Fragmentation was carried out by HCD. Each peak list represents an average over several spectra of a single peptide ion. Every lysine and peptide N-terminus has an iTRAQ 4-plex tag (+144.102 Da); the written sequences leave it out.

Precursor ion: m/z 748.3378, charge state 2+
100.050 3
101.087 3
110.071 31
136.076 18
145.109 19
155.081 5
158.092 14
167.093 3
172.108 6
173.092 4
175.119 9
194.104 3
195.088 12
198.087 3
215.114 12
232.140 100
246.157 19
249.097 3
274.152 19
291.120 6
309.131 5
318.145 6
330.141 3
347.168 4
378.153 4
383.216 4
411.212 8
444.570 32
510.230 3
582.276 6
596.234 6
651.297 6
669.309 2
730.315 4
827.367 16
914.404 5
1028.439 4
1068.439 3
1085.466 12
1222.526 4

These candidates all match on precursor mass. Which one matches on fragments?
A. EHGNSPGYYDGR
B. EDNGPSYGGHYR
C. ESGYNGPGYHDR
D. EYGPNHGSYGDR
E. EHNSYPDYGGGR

Choose A, EHGNSPGYYDGR. How many b and y ions match? 14 for A, 3 for B, 3 for C, 5 for D and 6 for E.

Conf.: confident
Peaks accounted for: y2 = 232.140, imm. H = 110.071, a1 = 246.157, tag ion = 145.109, b1 = 274.152, imm. Y = 136.076, y7 = 827.367, y1-NH3 = 158.092, internal HG = 195.088, y10 = 1085.466, y2-NH3 = 215.114, y1 = 175.119, b2 = 411.212, b5-H2O = 651.297, b4 = 582.276, internal PGY = 318.145, internal PGYYD = 596.234, y8 = 914.404, internal HGN = 309.131, internal PG = 155.081, y11 = 1222.526, y9 = 1028.439, y6 = 730.315, a2 = 383.216, y3 = 347.168, y3-NH3 = 330.141, y4 = 510.230, y10-NH3 = 1068.439, internal HG-CO = 167.093, b5 = 669.309